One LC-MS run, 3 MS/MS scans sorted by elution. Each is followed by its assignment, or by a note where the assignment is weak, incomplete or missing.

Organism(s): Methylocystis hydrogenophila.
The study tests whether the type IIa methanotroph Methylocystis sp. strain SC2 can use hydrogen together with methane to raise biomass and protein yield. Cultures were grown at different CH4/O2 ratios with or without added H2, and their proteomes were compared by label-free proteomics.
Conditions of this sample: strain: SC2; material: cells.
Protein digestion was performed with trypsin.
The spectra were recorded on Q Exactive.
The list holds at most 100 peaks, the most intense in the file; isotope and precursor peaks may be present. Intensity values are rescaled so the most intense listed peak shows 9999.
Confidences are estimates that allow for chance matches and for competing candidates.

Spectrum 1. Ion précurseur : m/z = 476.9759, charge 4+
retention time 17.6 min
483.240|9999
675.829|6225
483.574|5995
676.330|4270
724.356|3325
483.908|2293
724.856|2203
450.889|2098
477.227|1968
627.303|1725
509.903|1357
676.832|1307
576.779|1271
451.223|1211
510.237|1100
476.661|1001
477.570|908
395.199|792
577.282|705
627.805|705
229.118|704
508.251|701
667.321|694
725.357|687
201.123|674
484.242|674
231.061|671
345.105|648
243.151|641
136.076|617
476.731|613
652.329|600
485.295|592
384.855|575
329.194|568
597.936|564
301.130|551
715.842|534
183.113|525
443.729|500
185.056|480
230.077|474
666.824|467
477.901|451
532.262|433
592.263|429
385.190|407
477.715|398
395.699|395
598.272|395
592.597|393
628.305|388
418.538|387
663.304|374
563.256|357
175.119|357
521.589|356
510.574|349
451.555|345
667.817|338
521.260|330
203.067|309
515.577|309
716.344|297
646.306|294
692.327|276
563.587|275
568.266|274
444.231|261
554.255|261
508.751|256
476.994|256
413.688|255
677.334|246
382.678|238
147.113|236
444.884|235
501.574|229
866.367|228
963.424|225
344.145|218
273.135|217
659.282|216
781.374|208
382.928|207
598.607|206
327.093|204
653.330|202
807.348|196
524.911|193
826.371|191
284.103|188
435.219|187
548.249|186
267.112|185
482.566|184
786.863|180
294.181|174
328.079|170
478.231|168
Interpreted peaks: nothing assigned
Potential peptides: no peptide assigned

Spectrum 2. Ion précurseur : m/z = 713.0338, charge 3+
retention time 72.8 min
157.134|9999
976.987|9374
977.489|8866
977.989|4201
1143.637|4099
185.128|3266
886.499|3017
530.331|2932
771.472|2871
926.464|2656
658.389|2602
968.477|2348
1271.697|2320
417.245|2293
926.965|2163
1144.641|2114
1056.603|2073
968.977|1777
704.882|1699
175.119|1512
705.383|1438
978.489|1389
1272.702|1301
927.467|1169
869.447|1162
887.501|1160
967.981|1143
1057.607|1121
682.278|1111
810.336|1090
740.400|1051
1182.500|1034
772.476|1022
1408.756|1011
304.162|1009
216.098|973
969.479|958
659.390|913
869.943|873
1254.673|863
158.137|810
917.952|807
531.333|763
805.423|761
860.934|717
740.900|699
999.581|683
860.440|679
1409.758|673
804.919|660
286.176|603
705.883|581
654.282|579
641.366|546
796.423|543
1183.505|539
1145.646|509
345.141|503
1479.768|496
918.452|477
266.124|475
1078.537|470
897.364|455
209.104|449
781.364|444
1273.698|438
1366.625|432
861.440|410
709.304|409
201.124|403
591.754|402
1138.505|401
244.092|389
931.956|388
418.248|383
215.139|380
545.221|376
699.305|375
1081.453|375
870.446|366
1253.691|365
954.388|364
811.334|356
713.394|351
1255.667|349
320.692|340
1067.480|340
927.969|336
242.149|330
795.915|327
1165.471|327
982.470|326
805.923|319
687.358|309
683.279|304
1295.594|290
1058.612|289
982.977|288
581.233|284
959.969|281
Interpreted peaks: nothing assigned
Potential peptides: none found

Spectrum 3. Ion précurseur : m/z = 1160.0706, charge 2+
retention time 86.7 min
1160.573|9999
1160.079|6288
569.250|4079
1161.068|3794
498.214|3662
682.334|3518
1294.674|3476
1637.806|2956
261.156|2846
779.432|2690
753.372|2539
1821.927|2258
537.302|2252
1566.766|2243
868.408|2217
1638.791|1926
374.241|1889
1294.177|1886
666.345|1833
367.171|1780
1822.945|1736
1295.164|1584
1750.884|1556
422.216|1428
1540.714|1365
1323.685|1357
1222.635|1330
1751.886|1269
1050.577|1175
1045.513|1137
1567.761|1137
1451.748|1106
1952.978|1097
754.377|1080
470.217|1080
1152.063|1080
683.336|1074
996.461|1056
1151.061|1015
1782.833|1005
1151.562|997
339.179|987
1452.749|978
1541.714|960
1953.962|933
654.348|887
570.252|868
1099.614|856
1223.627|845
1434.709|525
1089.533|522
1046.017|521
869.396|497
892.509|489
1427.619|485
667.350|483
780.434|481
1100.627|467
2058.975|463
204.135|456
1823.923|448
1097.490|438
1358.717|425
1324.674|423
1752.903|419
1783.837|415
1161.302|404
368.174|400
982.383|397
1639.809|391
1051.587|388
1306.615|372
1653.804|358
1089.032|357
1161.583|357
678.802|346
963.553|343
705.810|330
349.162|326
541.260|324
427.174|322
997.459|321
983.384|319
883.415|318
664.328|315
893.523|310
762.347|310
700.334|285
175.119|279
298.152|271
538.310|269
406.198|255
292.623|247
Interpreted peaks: nothing assigned
Potential peptides: not identified